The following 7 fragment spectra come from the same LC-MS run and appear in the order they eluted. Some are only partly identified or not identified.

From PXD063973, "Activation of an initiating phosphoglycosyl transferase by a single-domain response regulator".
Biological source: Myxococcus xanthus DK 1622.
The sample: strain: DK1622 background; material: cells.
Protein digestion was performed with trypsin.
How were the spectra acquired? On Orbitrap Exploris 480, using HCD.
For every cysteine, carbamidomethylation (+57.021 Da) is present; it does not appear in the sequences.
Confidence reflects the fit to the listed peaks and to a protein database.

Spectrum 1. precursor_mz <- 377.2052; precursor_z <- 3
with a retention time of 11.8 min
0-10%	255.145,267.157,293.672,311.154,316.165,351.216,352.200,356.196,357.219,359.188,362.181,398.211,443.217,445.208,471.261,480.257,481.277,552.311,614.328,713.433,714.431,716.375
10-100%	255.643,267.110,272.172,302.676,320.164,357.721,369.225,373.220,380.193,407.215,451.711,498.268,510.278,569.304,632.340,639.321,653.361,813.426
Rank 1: TSKPFAEPPR
P(correct): 99%
Calculated monoisotopic mass: 1128.5928 Da; Bond coverage: 7 of 9; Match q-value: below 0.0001
Peaks accounted for: [(255.145, "y2-NH3"), (272.172, "y2"), (316.165, "int PFA"), (351.216, "y3-H2O"), (352.200, "y3-NH3"), (369.225, "y3"), (398.211, "y7-H2O 2+"), (407.215, "y7 2+"), (445.208, "int PFAE"), (471.261, "y8 2+"), (480.257, "y4-H2O"), (498.268, "y4"), (569.304, "y5"), (614.328, "b6-H2O"), (632.340, "b6"), (716.375, "y6"), (813.426, "y7")]

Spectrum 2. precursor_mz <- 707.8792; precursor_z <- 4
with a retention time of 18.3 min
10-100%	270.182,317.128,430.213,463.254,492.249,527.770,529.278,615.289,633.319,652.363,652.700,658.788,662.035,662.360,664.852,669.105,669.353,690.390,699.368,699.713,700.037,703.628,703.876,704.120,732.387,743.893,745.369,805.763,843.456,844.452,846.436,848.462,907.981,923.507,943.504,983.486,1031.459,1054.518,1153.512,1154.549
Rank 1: GVEKDLTTVAEAKPHVVAHNVETVER
P(correct): 90%
Calculated monoisotopic mass: 2827.4828 Da; Bond coverage: 12 of 25; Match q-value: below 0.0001
Peaks accounted for: [(270.182, "int VVA"), (463.254, "b9-H2O 2+"), (492.249, "y8 2+"), (527.770, "y9 2+"), (633.319, "y5"), (662.360, "y18 3+"), (699.713, "b20 3+"), (703.628, "p-NH3 4+"), (703.876, "p-NH3 4+ iso1"), (732.387, "y6"), (743.893, "y13 2+"), (805.763, "y22 3+"), (843.456, "y15 2+"), (844.452, "b8"), (846.436, "y7"), (848.462, "y23 3+"), (907.981, "y16 2+"), (923.507, "b18 2+"), (943.504, "b9"), (983.486, "y8"), (1054.518, "y9")]

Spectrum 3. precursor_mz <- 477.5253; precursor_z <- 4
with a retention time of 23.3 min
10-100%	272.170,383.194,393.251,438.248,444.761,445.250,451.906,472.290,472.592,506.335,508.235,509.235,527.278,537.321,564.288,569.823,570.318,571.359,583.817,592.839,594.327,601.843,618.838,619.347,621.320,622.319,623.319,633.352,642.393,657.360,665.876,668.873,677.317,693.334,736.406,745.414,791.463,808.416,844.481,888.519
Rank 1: LRADGARPDTLVAVSLPR
P(correct): 90%
Calculated monoisotopic mass: 1906.0748 Da; Bond coverage: 6 of 17; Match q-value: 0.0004
Peaks accounted for: [(272.170, "y2"), (438.248, "b4-H2O"), (472.290, "y4"), (527.278, "b10 2+"), (571.359, "y5"), (583.817, "b11 2+"), (633.352, "b12 2+"), (642.393, "y6"), (668.873, "b13 2+")]
Probably mixed in: RMYGLLENQFR (3+), giving b4 508.235, y4 564.288, b5 621.320, y5 693.334

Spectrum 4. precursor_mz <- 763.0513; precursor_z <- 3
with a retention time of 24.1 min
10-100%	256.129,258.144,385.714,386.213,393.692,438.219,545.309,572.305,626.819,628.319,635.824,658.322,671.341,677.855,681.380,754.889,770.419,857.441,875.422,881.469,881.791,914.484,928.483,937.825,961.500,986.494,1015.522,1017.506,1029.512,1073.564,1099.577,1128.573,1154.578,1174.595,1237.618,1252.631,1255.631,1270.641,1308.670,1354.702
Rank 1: AAPASTFATQAPGTSGTPQPPFGK
P(correct): 90%
Calculated monoisotopic mass: 2286.1281 Da; Bond coverage: 6 of 23; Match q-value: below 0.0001
Peaks accounted for: [(256.129, "int PAS"), (385.714, "y7 2+"), (545.309, "y5"), (626.819, "y13-H2O 2+"), (628.319, "b7-H2O"), (635.824, "y13 2+"), (671.341, "y14 2+"), (770.419, "y7"), (928.483, "y9"), (1015.522, "y10"), (1017.506, "b11"), (1252.631, "y13-H2O"), (1270.641, "y13")]

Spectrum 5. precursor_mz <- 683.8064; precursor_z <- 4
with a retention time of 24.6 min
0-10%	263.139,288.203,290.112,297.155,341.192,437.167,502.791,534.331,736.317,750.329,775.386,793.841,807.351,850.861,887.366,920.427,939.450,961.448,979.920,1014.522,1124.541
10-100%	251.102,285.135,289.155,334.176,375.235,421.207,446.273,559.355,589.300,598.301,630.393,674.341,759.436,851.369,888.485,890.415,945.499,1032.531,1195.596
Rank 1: FHSNQSADVFHMGQNAADWTFHGK
P(correct): 90%
Calculated monoisotopic mass: 2731.1986 Da; Bond coverage: 8 of 23; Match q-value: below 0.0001
Peaks accounted for: [(285.135, "b2"), (341.192, "y3"), (775.386, "y6"), (793.841, "b14 2+"), (850.861, "b15 2+"), (851.369, "b15 2+ iso1"), (887.366, "b8"), (890.415, "y7"), (961.448, "y8")]
Probably mixed in: AVYSGEEALASLR (2+), giving y2 288.203, b3 334.176, y3 375.235, b4 421.207, y4 446.273, y5 559.355, y6 630.393, b7 736.317, y7 759.436, b8 807.351, b9 920.427, y9 945.499, y10 1032.531, y11 1195.596

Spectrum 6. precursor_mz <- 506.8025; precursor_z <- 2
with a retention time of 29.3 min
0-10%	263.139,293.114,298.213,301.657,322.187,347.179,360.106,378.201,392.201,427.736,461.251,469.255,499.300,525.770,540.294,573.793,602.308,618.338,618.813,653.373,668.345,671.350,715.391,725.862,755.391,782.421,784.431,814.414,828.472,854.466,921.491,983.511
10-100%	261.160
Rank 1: ALILPCLGR
P(correct): 90%
Calculated monoisotopic mass: 1011.5899 Da; Bond coverage: 3 of 8; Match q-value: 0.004
Peaks accounted for: [(298.213, "b3"), (301.657, "y5 2+"), (602.308, "y5"), (715.391, "y6"), (828.472, "y7")]

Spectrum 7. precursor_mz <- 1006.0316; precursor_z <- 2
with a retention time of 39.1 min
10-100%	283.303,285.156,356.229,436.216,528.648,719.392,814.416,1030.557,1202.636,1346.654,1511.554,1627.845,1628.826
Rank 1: VQGVPALPAAAMADMALSAAR
P(correct): 60%
Peaks accounted for: [(285.156, "b3"), (719.392, "y7"), (814.416, "y17 2+"), (1346.654, "y14"), (1627.845, "y17")]